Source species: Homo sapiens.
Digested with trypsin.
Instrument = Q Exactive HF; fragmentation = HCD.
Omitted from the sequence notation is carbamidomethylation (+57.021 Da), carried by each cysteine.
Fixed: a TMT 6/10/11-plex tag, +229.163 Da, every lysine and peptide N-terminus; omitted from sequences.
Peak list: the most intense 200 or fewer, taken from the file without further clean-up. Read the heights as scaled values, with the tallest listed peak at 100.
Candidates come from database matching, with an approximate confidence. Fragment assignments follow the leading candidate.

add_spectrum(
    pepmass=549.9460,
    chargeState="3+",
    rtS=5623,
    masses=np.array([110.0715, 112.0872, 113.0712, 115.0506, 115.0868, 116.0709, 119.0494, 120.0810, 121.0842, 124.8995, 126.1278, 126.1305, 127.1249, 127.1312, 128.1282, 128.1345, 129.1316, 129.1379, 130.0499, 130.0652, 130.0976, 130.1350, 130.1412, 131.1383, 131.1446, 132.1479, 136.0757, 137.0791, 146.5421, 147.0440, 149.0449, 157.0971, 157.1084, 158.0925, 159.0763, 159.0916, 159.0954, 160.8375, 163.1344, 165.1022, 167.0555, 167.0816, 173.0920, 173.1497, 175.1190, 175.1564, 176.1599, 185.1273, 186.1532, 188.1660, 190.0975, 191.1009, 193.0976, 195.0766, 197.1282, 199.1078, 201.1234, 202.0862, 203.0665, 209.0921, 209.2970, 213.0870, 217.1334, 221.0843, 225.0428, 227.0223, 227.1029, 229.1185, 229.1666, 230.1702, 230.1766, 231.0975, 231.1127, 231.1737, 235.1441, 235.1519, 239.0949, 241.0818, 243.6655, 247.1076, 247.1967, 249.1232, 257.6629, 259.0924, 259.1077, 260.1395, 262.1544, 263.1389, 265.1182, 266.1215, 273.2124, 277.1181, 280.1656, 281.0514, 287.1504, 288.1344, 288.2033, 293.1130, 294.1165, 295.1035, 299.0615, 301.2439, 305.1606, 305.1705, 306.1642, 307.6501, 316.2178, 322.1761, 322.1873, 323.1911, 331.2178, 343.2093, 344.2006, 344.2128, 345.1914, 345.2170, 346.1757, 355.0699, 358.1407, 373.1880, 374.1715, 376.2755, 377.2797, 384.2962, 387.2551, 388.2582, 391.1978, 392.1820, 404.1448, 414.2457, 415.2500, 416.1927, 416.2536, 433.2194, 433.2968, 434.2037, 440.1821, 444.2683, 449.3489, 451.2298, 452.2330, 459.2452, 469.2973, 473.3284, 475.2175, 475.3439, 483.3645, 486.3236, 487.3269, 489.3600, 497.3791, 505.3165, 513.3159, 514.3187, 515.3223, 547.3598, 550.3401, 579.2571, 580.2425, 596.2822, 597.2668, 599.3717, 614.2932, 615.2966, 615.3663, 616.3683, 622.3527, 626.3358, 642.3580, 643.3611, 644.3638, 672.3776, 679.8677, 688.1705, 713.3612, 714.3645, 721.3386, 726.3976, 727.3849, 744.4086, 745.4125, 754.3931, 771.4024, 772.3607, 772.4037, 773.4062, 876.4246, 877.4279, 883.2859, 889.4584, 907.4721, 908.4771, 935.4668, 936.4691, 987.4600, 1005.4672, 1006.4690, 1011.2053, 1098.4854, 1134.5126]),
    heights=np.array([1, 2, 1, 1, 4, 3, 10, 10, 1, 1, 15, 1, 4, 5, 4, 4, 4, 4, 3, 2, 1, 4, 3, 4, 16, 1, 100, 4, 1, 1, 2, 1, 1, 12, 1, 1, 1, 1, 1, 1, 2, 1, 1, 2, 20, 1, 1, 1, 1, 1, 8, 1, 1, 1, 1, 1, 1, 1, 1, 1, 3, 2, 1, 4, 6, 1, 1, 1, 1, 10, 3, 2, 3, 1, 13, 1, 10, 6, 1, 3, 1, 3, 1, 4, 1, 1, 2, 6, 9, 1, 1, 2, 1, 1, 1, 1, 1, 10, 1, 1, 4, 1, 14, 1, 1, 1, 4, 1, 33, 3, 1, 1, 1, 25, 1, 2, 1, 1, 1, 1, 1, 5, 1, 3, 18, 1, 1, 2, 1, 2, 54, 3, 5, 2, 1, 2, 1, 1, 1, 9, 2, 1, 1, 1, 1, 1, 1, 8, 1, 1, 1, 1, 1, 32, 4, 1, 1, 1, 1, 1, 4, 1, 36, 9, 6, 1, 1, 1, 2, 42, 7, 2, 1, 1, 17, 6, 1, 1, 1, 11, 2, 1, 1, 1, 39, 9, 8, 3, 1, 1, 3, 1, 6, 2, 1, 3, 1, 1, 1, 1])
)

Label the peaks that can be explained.
y1 +R (175.12) | y2 +F (322.19) | y3 +E (451.23) | y4 +Y (614.29) | y4++ (307.65) | y5 +V (713.36) | y6 +Y (876.42) | y7 +E (1005.47) | y8 +E (1134.51) | b1 +N (344.21) | b2 +A (415.25) | b3 +V (514.32) | b4 +E (643.36) | b5 +E (772.40) | b6 +Y (935.47) | y1-H2O (157.11) | y1-NH3 (158.09) | y2-NH3 (305.16) | y3-H2O (433.22) | y3-NH3 (434.20) | y4-H2O (596.28) | y4-NH3 (597.27) | y7-H2O (987.46) | b4-NH3 (626.34) | b5-H2O (754.39) | a1 (316.22) | a2 (387.26) | a3 (486.32) | a4 (615.37) | a5 (744.41) | a6 (907.47) | internal VE-CO (201.12) | internal VE (229.12) | internal EE-CO (231.10) | internal YV-CO (235.14) | internal EE-H2O (241.08) | internal EF-CO (249.12) | internal EE (259.09) | internal EF-H2O (259.11) | internal YV (263.14) | internal EY-CO (265.12) | internal EF (277.12) | internal EY (293.11) | internal EYV-H2O (374.17) | internal EYV (392.18) | internal YEF (440.18) | imm(R-NH3) (112.09) | imm(F) (120.08) | imm(Y) (136.08) | tag ion (230.17) | reporter ion (126.13) | reporter ion (126.13) | reporter ion (127.12) | reporter ion (127.13) | reporter ion (128.13) | reporter ion (128.13) | reporter ion (129.13) | reporter ion (129.14) | reporter ion (130.14) | reporter ion (130.14) | reporter ion (131.14) | reporter ion (131.14) | imm(F) 13C (121.08) | reporter ion 13C (132.15) | imm(Y) 13C (137.08) | y1-NH3 13C (159.10) | internal EY-CO 13C (266.12) | internal EY 13C (294.12) | y2-NH3 13C (306.16) | y2 13C (323.19) | b1 13C (345.22) | a2 13C (388.26) | b2 13C (416.25) | y3 13C (452.23) | a3 13C (487.33) | b3 13C (515.32) | y4 13C (615.30) | a4 13C (616.37) | b4 13C (644.36) | y5 13C (714.36) | a5 13C (745.41) | b5 13C (773.41) | y6 13C (877.43) | a6 13C (908.48) | b6 13C (936.47) | y7 13C (1006.47)

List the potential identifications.
NAVEEYVYEFR
Posterior probability: 0.99
Other contenders: -

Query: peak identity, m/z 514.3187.
m/z 514.3187 is labelled b3, which refers to the first 3 residues (NAV), charge 1+.

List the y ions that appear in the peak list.
y1, y2, y3, y4, y5, y6, y7 and y8.